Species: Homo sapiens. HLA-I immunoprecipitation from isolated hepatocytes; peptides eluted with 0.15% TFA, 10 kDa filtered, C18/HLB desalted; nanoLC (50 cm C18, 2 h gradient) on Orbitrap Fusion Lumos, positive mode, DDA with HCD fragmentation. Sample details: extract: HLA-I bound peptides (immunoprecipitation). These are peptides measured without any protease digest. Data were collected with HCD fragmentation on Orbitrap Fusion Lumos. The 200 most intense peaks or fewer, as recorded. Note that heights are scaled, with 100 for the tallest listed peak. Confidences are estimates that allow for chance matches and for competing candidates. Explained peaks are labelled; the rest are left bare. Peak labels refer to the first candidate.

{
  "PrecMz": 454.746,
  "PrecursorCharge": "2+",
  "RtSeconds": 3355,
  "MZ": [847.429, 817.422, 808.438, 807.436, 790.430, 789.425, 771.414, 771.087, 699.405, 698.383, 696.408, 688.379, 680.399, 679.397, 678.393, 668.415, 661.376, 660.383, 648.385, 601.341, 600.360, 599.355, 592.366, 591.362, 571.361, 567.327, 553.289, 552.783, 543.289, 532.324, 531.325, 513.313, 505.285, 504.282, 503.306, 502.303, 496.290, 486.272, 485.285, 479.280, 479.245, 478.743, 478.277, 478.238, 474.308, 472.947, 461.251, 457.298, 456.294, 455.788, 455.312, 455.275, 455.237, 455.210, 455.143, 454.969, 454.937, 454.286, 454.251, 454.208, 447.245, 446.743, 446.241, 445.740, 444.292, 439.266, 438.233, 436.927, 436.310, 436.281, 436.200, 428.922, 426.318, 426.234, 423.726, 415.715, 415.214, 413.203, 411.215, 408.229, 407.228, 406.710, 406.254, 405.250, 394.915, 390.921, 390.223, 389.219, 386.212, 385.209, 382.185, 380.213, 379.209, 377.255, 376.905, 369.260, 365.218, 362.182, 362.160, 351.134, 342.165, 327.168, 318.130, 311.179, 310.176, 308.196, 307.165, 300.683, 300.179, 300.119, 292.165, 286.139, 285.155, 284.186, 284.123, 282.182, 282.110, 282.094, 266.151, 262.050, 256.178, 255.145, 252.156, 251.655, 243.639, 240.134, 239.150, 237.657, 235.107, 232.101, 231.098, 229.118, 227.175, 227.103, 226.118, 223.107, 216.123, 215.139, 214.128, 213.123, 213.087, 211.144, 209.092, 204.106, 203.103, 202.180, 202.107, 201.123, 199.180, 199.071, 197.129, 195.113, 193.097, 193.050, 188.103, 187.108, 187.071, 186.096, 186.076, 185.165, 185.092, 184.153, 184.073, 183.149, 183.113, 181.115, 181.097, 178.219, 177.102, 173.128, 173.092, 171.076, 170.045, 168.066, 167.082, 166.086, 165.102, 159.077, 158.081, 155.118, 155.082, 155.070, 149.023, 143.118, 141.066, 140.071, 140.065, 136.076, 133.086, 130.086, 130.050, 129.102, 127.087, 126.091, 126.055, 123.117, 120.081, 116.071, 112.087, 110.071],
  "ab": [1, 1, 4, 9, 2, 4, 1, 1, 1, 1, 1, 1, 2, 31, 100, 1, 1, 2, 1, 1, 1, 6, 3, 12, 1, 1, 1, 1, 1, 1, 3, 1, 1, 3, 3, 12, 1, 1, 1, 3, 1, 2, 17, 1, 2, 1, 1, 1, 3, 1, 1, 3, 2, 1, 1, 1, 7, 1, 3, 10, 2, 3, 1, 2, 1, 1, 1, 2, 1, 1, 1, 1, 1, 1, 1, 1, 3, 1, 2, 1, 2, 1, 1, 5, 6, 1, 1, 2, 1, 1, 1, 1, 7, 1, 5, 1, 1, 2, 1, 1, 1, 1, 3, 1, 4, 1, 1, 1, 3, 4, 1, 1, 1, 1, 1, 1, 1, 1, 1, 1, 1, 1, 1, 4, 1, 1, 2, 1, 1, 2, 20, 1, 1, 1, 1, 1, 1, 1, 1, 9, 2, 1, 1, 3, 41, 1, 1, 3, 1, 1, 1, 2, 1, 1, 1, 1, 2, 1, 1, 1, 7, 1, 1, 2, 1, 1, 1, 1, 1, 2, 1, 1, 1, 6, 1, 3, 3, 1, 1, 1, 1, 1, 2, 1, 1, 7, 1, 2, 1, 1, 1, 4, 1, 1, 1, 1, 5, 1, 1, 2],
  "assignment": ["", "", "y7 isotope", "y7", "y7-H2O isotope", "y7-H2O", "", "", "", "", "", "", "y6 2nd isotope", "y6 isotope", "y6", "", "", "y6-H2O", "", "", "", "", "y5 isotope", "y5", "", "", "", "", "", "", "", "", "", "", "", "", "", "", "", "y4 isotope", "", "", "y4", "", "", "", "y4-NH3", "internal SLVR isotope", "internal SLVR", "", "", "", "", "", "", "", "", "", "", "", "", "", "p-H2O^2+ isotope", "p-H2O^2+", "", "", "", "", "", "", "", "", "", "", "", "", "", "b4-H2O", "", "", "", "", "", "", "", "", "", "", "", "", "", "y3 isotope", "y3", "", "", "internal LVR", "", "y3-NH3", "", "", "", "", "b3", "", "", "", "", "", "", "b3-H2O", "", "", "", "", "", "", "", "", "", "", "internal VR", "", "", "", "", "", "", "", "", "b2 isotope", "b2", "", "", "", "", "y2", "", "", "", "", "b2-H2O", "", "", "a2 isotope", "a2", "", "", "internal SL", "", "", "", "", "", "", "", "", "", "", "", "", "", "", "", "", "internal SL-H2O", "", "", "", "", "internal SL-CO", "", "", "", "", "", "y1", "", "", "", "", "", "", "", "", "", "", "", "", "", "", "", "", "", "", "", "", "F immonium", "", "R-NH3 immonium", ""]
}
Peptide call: TESLVRGF
Conf.: 99%
Mods: none | Theoretical neutral mass: 907.4763 Da | Backbone bonds with an ion: 7 of 7 | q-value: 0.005 | Protein: E3 ubiquitin-protein ligase HECW2 (HECW2, Q9P2P5) | Taxon: Homo sapiens | Neutral mass: 907.477 Da | Order not fixed by the main ion series: none